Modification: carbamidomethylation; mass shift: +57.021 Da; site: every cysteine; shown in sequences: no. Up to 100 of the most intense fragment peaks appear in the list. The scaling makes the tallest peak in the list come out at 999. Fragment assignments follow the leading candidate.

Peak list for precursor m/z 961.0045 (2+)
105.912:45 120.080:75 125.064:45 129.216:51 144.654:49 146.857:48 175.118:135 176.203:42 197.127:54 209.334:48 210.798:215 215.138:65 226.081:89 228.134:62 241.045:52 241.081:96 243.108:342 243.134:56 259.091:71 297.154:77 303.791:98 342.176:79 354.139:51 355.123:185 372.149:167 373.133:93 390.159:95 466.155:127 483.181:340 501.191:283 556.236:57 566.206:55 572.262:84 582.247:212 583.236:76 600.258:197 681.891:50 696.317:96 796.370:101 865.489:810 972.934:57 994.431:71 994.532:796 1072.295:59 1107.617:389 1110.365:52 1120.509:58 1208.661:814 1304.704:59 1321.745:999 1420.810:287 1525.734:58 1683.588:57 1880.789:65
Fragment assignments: 1321.745 y11; 1208.661 y10; 865.489 y7; 994.532 y8; 1107.617 y9; 243.108 internal-NQ; 483.181 b4-H2O; 1420.810 y12; 501.191 b4; 582.247 b5-H2O; 600.258 b5; 355.123 b3-H2O; 372.149 internal-ENQ; 175.118 y1; 696.317 b6-NH3; 241.081 b2-H2O; 373.133 b3; 572.262 a5; 342.176 internal-NQV; 583.236 b5-NH3; 120.080 F immonium; 259.091 b2; 215.138 internal-LT; 228.134 internal-QV; 243.134 internal-IE; 197.127 internal-LT-H2O; 354.139 internal-ENQ-H2O
Best match: EENQVLTIEPGIYFIR
Posterior probability: 0.99
Competing matches: nothing close
Mass error: -2.5 ppm | Explained intensity: 79% | Bonds covered: 9 of 15 | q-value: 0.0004 | Source protein: Xaa-Pro dipeptidase (LOC116293104, A0A6P8HKP6) | Location: 403-418 | Precursor neutral mass: 1919.994 Da | Termini: one end was not made by the enzyme | Residues the ladder does not order: P10-I15

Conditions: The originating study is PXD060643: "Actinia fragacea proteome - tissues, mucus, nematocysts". The sample derives from Actinia fragacea. Sample details: extract: SDT buffer protein extract, trypsin digest. Digestion: trypsin. The fragmentation method was HCD, and the measurements were made on Q Exactive HF.